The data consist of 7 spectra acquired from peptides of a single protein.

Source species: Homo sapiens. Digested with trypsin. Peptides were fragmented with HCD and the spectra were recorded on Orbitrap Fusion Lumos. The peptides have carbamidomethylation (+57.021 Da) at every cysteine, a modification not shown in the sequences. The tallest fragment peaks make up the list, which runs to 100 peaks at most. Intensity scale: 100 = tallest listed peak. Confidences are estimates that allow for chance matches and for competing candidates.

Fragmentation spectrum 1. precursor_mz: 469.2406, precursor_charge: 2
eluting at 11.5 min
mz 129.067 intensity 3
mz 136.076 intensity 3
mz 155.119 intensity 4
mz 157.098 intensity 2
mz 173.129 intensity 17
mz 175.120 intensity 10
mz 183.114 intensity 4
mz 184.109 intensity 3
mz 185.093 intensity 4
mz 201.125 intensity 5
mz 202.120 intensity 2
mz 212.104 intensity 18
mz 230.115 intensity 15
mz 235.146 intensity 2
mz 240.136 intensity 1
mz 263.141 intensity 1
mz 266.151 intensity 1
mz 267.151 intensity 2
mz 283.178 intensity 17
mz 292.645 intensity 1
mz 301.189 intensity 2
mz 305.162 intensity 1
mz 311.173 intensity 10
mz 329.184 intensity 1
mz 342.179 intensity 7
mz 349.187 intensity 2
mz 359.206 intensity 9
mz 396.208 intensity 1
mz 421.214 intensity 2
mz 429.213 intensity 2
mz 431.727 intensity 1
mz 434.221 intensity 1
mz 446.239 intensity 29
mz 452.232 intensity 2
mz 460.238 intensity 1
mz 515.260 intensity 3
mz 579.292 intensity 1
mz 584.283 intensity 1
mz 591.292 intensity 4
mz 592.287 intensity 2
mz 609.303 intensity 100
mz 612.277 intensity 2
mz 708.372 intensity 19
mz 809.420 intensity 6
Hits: {"GATVYSPSR": 0.99}
Interpreted peaks: 129.07 -> b(2), 136.08 -> immonium Y, 157.10 -> int SP-CO, 173.13 -> int TV-CO, 175.12 -> y(1), 183.11 -> int TV-H2O, 185.09 -> int SP, 201.13 -> int TV, 202.12 -> a(3), 212.10 -> b(3)-H2O, 230.12 -> b(3), 235.15 -> int VY-CO, 263.14 -> int VY, 301.19 -> a(4), 311.17 -> b(4)-H2O, 329.18 -> b(4), 342.18 -> y(3)-NH3, 359.21 -> y(3), 396.21 -> y(7)-H2O^2, 429.21 -> y(4)-NH3, 431.73 -> y(8)-H2O^2, 446.24 -> y(4), 460.24 -> parent-H2O^2, 591.29 -> y(5)-H2O, 609.30 -> y(5), 708.37 -> y(6), 809.42 -> y(7)

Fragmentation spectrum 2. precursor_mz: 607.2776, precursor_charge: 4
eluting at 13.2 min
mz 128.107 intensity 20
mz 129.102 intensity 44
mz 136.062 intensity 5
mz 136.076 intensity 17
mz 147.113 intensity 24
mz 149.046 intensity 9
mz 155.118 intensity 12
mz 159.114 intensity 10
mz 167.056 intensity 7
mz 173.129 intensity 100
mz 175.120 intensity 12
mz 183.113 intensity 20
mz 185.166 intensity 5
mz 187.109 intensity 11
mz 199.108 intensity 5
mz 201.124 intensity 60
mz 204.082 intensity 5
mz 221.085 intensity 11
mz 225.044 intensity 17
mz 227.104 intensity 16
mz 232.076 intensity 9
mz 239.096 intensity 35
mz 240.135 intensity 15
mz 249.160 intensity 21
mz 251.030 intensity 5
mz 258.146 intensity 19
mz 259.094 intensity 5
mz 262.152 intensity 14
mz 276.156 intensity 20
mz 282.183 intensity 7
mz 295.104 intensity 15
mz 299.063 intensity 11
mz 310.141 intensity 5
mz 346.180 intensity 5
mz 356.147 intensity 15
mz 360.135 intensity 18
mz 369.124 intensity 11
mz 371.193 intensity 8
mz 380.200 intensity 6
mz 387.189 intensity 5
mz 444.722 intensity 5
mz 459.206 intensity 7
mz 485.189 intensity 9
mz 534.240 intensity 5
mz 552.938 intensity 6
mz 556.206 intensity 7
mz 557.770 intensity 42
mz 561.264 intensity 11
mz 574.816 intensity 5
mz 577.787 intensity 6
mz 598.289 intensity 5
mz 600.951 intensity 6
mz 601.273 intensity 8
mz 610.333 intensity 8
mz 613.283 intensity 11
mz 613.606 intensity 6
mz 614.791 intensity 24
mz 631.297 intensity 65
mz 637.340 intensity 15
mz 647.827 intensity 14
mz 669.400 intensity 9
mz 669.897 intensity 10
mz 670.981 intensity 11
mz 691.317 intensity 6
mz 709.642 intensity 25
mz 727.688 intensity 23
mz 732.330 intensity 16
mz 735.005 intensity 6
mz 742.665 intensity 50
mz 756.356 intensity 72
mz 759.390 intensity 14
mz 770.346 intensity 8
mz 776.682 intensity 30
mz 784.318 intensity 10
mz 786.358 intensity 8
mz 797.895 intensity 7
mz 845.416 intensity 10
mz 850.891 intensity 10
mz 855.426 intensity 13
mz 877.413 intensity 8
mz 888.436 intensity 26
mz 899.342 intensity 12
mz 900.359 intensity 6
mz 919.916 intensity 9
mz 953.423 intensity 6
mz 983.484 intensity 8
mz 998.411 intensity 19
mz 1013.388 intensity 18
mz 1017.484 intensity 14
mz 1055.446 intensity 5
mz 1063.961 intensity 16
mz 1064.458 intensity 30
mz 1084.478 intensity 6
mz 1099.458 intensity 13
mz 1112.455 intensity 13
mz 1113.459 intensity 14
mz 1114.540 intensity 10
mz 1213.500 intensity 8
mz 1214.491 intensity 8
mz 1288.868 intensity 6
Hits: {"VTVSSDHEEVDNPEEKPEEEK": 0.99}
Interpreted peaks: 129.10 -> y(1)-H2O, 147.11 -> y(1), 173.13 -> a(2), 183.11 -> b(2)-H2O, 201.12 -> b(2), 258.15 -> y(2)-H2O, 276.16 -> y(2), 282.18 -> b(3)-H2O, 356.15 -> int PEE, 371.19 -> y(6)-H2O^2, 380.20 -> y(6)^2, 387.19 -> y(3)-H2O, 444.72 -> y(7)^2, 485.19 -> int PEEE, 534.24 -> y(4), 557.77 -> y(9)^2, 613.28 -> y(15)^3, 614.79 -> y(10)^2, 631.30 -> y(5), 709.64 -> y(18)^3, 742.67 -> y(19)^3, 759.39 -> y(6), 786.36 -> y(13)^2, 850.89 -> y(14)^2, 888.44 -> y(7), 1017.48 -> y(8), 1055.45 -> y(18)-NH3^2, 1063.96 -> y(18)^2, 1064.46 -> y(18)^2 M+1, 1114.54 -> y(9)

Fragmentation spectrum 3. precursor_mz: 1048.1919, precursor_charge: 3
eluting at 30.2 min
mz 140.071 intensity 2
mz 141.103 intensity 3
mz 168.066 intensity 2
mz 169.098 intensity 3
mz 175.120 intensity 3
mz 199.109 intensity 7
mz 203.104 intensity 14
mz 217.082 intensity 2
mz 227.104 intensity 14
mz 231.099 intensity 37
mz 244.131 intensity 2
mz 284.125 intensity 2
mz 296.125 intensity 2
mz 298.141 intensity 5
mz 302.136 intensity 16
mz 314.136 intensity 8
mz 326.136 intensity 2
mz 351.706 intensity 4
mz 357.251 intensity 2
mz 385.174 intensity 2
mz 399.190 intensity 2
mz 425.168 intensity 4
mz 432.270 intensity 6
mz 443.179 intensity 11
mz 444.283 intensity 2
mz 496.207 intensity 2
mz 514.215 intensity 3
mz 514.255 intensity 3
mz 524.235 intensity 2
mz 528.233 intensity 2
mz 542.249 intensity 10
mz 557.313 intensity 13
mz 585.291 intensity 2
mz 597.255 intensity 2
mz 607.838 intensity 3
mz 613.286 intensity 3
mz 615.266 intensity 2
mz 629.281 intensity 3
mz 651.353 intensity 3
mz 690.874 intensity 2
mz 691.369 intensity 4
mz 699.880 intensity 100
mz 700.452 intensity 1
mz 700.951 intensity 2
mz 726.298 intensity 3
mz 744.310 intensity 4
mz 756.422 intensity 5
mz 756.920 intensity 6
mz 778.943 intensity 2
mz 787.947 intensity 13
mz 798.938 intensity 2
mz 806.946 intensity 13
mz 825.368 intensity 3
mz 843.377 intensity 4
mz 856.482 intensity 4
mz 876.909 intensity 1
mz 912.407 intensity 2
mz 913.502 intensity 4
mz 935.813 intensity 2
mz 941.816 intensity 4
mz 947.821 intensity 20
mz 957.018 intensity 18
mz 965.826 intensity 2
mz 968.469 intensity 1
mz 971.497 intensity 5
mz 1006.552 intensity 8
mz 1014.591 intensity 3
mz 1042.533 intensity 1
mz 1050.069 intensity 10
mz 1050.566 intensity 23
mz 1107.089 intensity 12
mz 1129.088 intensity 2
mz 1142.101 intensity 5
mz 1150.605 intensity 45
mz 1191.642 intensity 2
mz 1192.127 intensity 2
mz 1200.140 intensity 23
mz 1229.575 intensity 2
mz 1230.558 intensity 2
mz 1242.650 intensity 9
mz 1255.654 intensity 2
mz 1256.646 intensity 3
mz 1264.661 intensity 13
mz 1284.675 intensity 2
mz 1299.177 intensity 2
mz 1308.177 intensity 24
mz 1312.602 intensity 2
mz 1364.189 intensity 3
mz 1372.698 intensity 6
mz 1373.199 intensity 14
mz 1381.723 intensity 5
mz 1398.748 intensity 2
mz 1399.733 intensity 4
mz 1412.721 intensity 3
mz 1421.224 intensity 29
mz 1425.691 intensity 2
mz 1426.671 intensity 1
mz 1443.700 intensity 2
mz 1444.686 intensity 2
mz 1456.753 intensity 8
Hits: {"TEAPESEVSNSVSNVTIPSTPQSVGVNTRR": 0.99}
Interpreted peaks: 141.10 -> int AP-CO, 169.10 -> int AP, 175.12 -> y(1), 199.11 -> int TP, 203.10 -> a(2), 217.08 -> int ES, 227.10 -> int PE, 231.10 -> b(2), 244.13 -> int SVG, 284.13 -> b(3)-H2O, 296.13 -> int PES-H2O, 298.14 -> int EAP, 302.14 -> b(3), 314.14 -> int PES, 351.71 -> y(6)^2, 385.17 -> int APES, 399.19 -> b(4), 432.27 -> y(3), 443.18 -> int PESE, 528.23 -> b(5), 542.25 -> int PESEV, 557.31 -> y(10)^2, 597.26 -> b(6)-H2O, 607.84 -> y(11)^2, 615.27 -> b(6), 629.28 -> int PESEVS, 651.35 -> y(12)^2, 690.87 -> y(13)-H2O^2, 691.37 -> y(13)-NH3^2, 699.88 -> y(13)^2, 726.30 -> b(7)-H2O, 744.31 -> b(7), 756.42 -> y(14)^2, 756.92 -> y(14)^2 M+1, 806.95 -> y(15)^2, 825.37 -> b(8)-H2O, 843.38 -> b(8), 856.48 -> y(16)^2, 912.41 -> b(9)-H2O, 913.50 -> y(17)^2, 947.82 -> y(27)^3, 957.02 -> y(18)^2, 971.50 -> y(28)^3, 1006.55 -> y(19)^2, 1050.07 -> y(20)^2, 1050.57 -> y(20)^2 M+1, 1107.09 -> y(21)^2, 1142.10 -> y(22)-NH3^2, 1150.61 -> y(22)^2, 1200.14 -> y(23)^2, 1230.56 -> b(12), 1255.65 -> y(24)-H2O^2, 1264.66 -> y(24)^2, 1284.68 -> y(12)-NH3, 1299.18 -> y(25)-H2O^2, 1308.18 -> y(25)^2, 1364.19 -> y(26)-NH3^2, 1372.70 -> y(26)^2, 1373.20 -> y(26)^2 M+1, 1381.72 -> y(13)-NH3, 1398.75 -> y(13), 1412.72 -> y(27)-NH3^2, 1421.22 -> y(27)^2, 1456.75 -> y(28)^2

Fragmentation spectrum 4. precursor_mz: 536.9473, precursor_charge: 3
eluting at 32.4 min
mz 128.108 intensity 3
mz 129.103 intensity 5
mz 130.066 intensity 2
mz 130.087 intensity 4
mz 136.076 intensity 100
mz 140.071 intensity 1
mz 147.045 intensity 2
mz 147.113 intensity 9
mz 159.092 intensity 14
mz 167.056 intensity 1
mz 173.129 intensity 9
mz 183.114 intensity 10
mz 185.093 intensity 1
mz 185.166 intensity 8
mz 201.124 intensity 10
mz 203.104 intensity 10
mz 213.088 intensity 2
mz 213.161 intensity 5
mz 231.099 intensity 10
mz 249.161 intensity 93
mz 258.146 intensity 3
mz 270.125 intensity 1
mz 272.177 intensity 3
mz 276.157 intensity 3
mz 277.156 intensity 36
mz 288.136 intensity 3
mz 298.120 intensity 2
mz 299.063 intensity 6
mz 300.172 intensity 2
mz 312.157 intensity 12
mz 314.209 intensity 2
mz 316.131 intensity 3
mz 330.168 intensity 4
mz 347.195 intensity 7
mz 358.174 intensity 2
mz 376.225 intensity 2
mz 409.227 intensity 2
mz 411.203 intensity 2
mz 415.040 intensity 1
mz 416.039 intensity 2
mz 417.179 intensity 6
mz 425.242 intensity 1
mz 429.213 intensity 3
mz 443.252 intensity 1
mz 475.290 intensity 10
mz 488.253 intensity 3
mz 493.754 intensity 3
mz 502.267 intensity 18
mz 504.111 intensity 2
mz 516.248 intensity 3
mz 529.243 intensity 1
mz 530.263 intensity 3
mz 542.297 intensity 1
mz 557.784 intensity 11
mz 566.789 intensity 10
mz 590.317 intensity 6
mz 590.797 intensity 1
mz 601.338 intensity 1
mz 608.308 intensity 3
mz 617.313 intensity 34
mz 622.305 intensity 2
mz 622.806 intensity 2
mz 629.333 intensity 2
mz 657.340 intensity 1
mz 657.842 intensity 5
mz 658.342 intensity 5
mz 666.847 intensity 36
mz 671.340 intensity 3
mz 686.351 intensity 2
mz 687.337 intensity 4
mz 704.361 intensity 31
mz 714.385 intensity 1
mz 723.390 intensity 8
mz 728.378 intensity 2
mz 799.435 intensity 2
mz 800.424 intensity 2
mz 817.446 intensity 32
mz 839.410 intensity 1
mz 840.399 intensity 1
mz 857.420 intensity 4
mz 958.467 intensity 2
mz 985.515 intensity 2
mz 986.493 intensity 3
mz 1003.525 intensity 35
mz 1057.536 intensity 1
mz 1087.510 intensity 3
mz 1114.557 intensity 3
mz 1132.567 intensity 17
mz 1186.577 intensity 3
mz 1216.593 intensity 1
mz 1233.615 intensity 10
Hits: {"YLVTEWLNDKAEK": 0.99}
Interpreted peaks: 129.10 -> y(1)-H2O, 130.09 -> y(1)-NH3, 136.08 -> immonium Y, 147.11 -> y(1), 159.09 -> immonium W, 173.13 -> int VT-CO, 183.11 -> int VT-H2O, 185.17 -> int LV-CO, 201.12 -> int VT, 203.10 -> int TE-CO, 213.09 -> int TE-H2O, 213.16 -> int LV, 231.10 -> int TE, 249.16 -> a(2), 258.15 -> y(2)-H2O, 272.18 -> int WL-CO, 276.16 -> y(2), 277.16 -> b(2), 288.14 -> int EW-CO, 298.12 -> int EW-H2O, 300.17 -> int WL, 314.21 -> int LVT, 316.13 -> int EW, 330.17 -> y(3)-NH3, 347.20 -> y(3), 358.17 -> int NDK, 376.23 -> b(3), 409.23 -> y(7)^2, 411.20 -> int EWL-H2O, 417.18 -> int TEW, 429.21 -> int EWL, 443.25 -> int LVTE, 475.29 -> y(4), 493.75 -> y(8)-NH3^2, 502.27 -> y(8)^2, 516.25 -> int VTEW, 529.24 -> int WLND, 530.26 -> int TEWL, 557.78 -> y(9)-H2O^2, 566.79 -> y(9)^2, 590.32 -> y(5), 608.31 -> y(10)-H2O^2, 617.31 -> y(10)^2, 657.84 -> y(11)-H2O^2, 658.34 -> b(11)-H2O^2, 666.85 -> y(11)^2, 686.35 -> y(6)-H2O, 687.34 -> y(6)-NH3, 704.36 -> y(6), 714.39 -> y(12)-H2O^2, 723.39 -> y(12)^2, 799.44 -> y(7)-H2O, 800.42 -> y(7)-NH3, 817.45 -> y(7), 985.52 -> y(8)-H2O, 986.49 -> y(8)-NH3, 1003.53 -> y(8), 1114.56 -> y(9)-H2O, 1132.57 -> y(9), 1216.59 -> y(10)-NH3, 1233.62 -> y(10)

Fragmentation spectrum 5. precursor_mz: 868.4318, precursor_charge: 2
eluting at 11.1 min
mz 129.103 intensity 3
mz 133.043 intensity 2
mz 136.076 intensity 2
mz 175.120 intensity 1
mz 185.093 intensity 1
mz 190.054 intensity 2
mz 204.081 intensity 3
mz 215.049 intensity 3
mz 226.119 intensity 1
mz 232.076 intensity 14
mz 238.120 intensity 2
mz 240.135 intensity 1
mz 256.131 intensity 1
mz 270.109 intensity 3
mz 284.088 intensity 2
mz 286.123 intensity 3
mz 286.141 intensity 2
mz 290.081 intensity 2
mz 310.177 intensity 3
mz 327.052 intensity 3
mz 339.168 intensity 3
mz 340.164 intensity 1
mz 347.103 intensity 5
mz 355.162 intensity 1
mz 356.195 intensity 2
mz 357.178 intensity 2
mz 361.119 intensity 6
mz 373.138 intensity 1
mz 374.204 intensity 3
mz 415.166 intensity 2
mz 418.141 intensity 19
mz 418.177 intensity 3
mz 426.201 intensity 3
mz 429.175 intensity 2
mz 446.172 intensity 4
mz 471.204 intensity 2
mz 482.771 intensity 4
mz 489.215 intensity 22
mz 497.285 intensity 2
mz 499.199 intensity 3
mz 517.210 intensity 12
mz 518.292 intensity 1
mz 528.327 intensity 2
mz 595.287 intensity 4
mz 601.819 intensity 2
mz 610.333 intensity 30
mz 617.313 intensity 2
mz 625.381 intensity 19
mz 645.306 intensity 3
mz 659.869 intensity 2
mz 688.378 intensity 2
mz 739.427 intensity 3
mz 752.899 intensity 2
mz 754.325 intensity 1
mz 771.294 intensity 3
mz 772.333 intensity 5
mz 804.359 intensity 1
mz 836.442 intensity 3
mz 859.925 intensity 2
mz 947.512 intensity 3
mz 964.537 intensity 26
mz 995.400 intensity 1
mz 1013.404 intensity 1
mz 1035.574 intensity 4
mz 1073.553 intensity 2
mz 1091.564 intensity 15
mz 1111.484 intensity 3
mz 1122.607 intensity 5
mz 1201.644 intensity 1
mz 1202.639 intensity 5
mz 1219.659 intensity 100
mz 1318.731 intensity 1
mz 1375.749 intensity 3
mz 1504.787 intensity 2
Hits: {"ACEGVPSAPQNPPQRK": 0.99}
Interpreted peaks: 129.10 -> y(1)-H2O, 133.04 -> immonium C(cam), 185.09 -> int PS, 204.08 -> a(2), 226.12 -> int PQ, 232.08 -> b(2), 238.12 -> int PSA-H2O, 256.13 -> int PSA, 286.14 -> int EGV, 290.08 -> int CE, 340.16 -> int PQN, 347.10 -> int CEG, 361.12 -> b(3), 418.14 -> b(4), 446.17 -> int CEGV, 482.77 -> y(8)^2, 489.22 -> a(5), 499.20 -> b(5)-H2O, 517.21 -> b(5), 518.29 -> y(9)^2, 528.33 -> y(4), 595.29 -> int PSAPQN, 601.82 -> y(11)-NH3^2, 610.33 -> y(11)^2, 625.38 -> y(5), 659.87 -> y(12)^2, 688.38 -> y(13)^2, 739.43 -> y(6), 752.90 -> y(14)^2, 754.33 -> b(8)-H2O, 772.33 -> b(8), 859.93 -> parent-NH3^2, 947.51 -> y(8)-NH3, 964.54 -> y(8), 1035.57 -> y(9), 1111.48 -> b(11), 1122.61 -> y(10), 1201.64 -> y(11)-H2O, 1202.64 -> y(11)-NH3, 1219.66 -> y(11), 1318.73 -> y(12), 1375.75 -> y(13), 1504.79 -> y(14)

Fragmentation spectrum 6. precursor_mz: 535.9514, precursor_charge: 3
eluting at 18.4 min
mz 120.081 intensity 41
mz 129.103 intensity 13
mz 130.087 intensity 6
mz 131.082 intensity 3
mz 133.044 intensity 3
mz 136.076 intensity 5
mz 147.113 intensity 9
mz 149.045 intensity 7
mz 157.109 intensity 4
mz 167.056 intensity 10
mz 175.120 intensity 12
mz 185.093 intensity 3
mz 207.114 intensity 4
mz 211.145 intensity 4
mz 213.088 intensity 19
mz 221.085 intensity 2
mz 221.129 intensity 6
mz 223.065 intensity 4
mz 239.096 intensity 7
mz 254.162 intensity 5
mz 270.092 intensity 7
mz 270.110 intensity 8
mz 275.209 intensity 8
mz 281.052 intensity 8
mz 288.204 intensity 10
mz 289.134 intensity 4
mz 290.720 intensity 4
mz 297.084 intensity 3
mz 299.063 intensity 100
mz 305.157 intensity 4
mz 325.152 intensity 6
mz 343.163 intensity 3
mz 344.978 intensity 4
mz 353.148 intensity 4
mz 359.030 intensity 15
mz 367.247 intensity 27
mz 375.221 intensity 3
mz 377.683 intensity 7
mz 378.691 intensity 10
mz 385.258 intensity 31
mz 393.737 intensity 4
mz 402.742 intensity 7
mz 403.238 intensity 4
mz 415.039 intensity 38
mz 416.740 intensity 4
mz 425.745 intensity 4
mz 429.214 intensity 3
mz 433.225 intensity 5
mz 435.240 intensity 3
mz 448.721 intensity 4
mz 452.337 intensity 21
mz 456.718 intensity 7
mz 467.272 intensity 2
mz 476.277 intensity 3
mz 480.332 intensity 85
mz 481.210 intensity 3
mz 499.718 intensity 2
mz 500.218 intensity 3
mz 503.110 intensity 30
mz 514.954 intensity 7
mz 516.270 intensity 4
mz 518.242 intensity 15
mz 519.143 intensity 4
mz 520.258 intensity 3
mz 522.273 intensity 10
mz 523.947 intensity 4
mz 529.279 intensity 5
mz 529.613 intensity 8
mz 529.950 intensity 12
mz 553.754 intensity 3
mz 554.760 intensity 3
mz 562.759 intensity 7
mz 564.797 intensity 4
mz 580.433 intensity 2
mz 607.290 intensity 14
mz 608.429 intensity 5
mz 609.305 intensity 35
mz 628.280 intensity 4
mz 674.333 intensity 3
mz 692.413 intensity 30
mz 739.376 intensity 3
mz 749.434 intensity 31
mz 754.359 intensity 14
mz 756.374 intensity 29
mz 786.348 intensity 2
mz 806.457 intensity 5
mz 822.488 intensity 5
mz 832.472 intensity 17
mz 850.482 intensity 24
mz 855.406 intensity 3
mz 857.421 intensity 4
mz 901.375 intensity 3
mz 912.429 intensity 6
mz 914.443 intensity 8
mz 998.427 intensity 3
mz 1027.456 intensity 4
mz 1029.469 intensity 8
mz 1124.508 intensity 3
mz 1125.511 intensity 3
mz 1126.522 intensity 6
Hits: {"RPLLPDGTFSSCKK": 0.99}
Interpreted peaks: 120.08 -> immonium F, 129.10 -> y(1)-H2O, 130.09 -> y(1)-NH3, 133.04 -> immonium C(cam), 147.11 -> y(1), 175.12 -> b(3)-H2O^2, 185.09 -> int PD-CO, 211.15 -> int PL, 213.09 -> int PD, 254.16 -> b(2), 270.11 -> int PDG, 275.21 -> y(2), 289.13 -> int CK, 305.16 -> y(5)^2, 367.25 -> b(3), 375.22 -> b(7)^2, 378.69 -> y(6)^2, 416.74 -> b(8)-H2O^2, 425.75 -> b(8)^2, 429.21 -> y(7)^2, 435.24 -> y(3), 448.72 -> y(8)-H2O^2, 452.34 -> a(4), 480.33 -> b(4), 522.27 -> y(4), 529.95 -> parent-H2O^3, 554.76 -> y(10)-H2O^2, 609.31 -> y(5), 692.41 -> b(6), 749.43 -> b(7), 756.37 -> y(6), 822.49 -> a(8), 832.47 -> b(8)-H2O, 850.48 -> b(8), 857.42 -> y(7), 914.44 -> y(8), 1029.47 -> y(9), 1126.52 -> y(10)

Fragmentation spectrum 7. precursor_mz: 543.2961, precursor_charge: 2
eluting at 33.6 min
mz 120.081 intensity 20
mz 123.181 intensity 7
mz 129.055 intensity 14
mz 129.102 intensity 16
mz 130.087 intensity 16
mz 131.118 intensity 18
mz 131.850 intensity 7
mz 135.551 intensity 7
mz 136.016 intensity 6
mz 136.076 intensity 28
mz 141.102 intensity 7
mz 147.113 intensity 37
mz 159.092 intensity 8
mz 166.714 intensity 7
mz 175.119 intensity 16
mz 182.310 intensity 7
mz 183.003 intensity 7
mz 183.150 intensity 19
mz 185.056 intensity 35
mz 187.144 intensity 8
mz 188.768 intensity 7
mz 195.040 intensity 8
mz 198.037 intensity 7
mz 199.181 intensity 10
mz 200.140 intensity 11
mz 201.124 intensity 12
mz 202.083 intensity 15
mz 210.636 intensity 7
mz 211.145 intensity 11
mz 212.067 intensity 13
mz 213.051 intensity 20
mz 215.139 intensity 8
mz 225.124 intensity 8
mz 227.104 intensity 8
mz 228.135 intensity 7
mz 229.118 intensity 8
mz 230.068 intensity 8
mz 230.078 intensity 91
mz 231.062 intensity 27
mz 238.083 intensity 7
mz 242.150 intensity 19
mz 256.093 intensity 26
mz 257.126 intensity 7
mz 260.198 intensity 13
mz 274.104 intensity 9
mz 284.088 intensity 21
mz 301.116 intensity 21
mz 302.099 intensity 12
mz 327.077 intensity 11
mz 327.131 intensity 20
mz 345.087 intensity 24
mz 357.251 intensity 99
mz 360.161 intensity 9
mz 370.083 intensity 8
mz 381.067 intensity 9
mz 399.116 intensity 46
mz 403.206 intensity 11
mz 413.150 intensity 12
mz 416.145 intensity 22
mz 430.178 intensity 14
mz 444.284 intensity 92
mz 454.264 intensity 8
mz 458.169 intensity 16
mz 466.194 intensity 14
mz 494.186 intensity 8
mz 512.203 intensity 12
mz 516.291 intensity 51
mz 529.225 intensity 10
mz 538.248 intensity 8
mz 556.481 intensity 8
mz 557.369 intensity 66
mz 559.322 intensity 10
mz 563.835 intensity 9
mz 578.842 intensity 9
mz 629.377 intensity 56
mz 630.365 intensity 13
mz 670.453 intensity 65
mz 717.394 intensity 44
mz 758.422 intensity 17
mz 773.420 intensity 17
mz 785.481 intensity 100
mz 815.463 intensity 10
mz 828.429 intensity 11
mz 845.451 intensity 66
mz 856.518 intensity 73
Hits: {"DNADLLSPLK": 0.99}
Interpreted peaks: 129.10 -> y(1)-H2O, 130.09 -> y(1)-NH3, 147.11 -> y(1), 183.15 -> int PL-CO, 201.12 -> int LS, 202.08 -> a(2), 211.15 -> int PL, 212.07 -> b(2)-H2O, 213.05 -> b(2)-NH3, 229.12 -> int DL, 230.08 -> b(2), 260.20 -> y(2), 284.09 -> b(3)-NH3, 301.12 -> b(3), 357.25 -> y(3), 399.12 -> b(4)-NH3, 416.15 -> b(4), 444.28 -> y(4), 512.20 -> b(5)-NH3, 529.23 -> b(5), 557.37 -> y(5), 670.45 -> y(6), 785.48 -> y(7), 856.52 -> y(8)

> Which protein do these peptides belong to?
Histone-lysine N-methyltransferase SETD5 (SETD5, Q9C0A6).

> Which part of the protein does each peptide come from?
VTVSSDHEEVDNPEEKPEEEK (473-493), TEAPESEVSNSVSNVTIPSTPQSVGVNTRR (560-589), YLVTEWLNDKAEK (702-714), RPLLPDGTFSSCKK (769-782), DNADLLSPLK (823-832), ACEGVPSAPQNPPQRK (1049-1064), GATVYSPSR (1228-1236).

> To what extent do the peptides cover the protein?
Covered residues: 113/1442 (8%).